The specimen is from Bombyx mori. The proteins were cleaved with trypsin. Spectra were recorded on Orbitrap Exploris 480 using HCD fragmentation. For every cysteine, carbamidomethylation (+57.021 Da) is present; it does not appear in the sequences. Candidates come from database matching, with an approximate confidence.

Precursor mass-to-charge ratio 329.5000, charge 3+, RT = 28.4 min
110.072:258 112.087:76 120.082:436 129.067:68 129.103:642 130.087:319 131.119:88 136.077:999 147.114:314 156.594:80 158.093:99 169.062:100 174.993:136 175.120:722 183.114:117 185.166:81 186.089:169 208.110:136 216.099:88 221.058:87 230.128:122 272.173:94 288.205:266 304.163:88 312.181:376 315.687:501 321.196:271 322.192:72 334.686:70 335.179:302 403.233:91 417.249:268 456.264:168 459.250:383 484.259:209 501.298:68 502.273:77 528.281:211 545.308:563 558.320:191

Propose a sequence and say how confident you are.
NEGQVFHR
ID confidence: confident, 98%

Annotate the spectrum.
y1 175.12; immonium F 120.08; y3 459.25; y2 312.18; y5-NH3²⁺ 335.18; immonium H 110.07; y4 558.32; y3²⁺ 230.13; y1-NH3 158.09; a2 216.10; y2²⁺ 156.59; immonium R-NH3 112.09